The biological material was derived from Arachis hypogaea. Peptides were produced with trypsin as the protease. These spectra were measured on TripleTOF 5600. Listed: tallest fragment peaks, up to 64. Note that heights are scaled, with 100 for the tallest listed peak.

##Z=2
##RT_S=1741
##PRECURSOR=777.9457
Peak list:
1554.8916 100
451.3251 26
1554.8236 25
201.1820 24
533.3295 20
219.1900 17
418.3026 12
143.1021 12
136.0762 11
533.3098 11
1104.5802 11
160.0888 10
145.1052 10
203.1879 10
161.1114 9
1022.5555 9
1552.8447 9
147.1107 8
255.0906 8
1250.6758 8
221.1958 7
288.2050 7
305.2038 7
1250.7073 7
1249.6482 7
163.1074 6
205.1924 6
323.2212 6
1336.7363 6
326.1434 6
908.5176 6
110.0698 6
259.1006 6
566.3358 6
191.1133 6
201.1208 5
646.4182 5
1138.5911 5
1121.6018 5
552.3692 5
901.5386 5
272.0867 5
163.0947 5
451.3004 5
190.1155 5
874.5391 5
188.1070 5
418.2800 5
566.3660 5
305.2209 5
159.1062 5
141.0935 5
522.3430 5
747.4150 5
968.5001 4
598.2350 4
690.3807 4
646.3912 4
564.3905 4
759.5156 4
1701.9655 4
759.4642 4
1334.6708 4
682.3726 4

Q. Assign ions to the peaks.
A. 418.3026 (b1); 451.3251 (y1); 533.3295 (b2); 566.3358 (y2); 646.4182 (b3); 874.5391 (b5); 1022.5555 (y6); 1104.5802 (b7); 1554.8916 (precursor)

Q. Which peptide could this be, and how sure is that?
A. [+304.2054]-LDLLDDDK[+304.2054]
Conf.: confident, 98%
Next best: n/a

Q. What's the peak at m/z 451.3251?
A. It is y1 at m/z 451.3251: the last residue (K), charge 1+.